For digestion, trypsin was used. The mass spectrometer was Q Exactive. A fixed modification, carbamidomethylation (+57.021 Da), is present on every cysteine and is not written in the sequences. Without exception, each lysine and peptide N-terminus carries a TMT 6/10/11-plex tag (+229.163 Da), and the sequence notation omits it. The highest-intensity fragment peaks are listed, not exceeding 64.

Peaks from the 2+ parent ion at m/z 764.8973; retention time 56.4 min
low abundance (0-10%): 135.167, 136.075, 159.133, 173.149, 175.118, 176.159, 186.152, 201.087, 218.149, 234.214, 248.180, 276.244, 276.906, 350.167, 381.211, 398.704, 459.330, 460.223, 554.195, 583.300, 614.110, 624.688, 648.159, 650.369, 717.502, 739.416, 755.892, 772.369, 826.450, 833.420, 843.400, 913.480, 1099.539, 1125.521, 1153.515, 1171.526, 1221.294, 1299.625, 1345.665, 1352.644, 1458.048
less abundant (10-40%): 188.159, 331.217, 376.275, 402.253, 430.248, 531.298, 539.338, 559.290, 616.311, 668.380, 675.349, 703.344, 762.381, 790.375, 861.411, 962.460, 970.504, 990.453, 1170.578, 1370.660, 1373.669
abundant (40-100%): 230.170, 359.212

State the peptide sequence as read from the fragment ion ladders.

Neutral mass 1527.780 Da (precursor m/z 764.8973, 2+).

y series (read from the C-terminus; start 19.018, water plus a proton):
y1 376.275: +357.257 = K(+229.16)
y2 539.338: +163.063 = Y
y3 668.380: +129.042 = E
y4 739.416: +71.036 = A
y5 826.450: +87.034 = S
y6 913.480: +87.030 = S
y7 970.504: +57.024 = G
y8 1099.539: +129.035 = E
y9 1170.578: +71.039 = A
Difference between MH+ and the last y ion: 358.21 = E with the terminal +229.16

b-ion series, N-terminus onward, starting at 1.007 (a proton):
b1 359.212: +358.205 = E with the terminal +229.16
b2 430.248: +71.036 = A
b3 559.290: +129.042 = E
b4 616.311: +57.021 = G
b5 703.344: +87.033 = S
b6 790.375: +87.031 = S
b7 861.411: +71.036 = A
b8 990.453: +129.042 = E
b9 1153.515: +163.062 = Y
What is left from the last b ion to MH+ less water: 357.26 = K(+229.16)

EAEGSSAEYK, calculated mass 1527.782 Da, is the peptide that was matched.

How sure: confident
What each peak is: 376.275 is y1; 539.338 is y2; 668.380 is y3; 739.416 is y4; 826.450 is y5; 913.480 is y6; 970.504 is y7; 1099.539 is y8; 1170.578 is y9; 359.212 is b1; 430.248 is b2; 559.290 is b3; 616.311 is b4; 703.344 is b5; 790.375 is b6; 861.411 is b7; 990.453 is b8; 1153.515 is b9; 650.369 is y3-H2O; 772.369 is b6-H2O; 843.400 is b7-H2O; 331.217 is a1; 402.253 is a2; 531.298 is a3; 675.349 is a5; 762.381 is a6; 833.420 is a7; 962.460 is a8; 1125.521 is a9; 755.892 is prec-H2O++; 201.087 is internal-AE; 136.075 is Y immonium; 230.170 is cleaved tag